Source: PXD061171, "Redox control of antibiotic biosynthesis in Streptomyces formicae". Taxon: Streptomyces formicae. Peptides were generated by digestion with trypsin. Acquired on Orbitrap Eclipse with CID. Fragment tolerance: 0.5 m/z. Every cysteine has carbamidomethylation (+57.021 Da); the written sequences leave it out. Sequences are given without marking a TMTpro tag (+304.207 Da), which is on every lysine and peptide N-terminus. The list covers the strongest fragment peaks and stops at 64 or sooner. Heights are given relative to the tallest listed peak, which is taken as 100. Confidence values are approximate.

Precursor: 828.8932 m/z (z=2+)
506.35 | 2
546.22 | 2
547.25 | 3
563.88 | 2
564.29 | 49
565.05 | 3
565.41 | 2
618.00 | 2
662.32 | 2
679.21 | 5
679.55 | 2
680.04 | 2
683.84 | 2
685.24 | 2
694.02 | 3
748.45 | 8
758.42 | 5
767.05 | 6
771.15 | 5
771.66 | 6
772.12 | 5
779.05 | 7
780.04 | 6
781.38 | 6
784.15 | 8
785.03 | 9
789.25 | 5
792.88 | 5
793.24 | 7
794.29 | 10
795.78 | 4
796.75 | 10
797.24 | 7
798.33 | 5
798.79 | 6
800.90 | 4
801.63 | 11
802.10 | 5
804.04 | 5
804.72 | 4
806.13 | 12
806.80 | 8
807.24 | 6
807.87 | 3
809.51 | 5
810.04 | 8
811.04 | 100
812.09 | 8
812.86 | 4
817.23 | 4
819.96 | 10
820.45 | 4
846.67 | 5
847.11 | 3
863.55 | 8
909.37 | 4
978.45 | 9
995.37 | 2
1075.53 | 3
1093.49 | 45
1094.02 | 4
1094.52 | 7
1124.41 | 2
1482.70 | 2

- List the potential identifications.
  #1 RTADDDDPYER | almost certain

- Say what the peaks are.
  564.29	y4
679.21	y5
794.29	y6
909.37	y7
748.45	b4
863.55	b5
978.45	b6
1093.49	b7
1482.70	b10
546.22	y4-H2O
662.32	y5-NH3
1075.53	b7-H2O
819.96	parent-H2O²⁺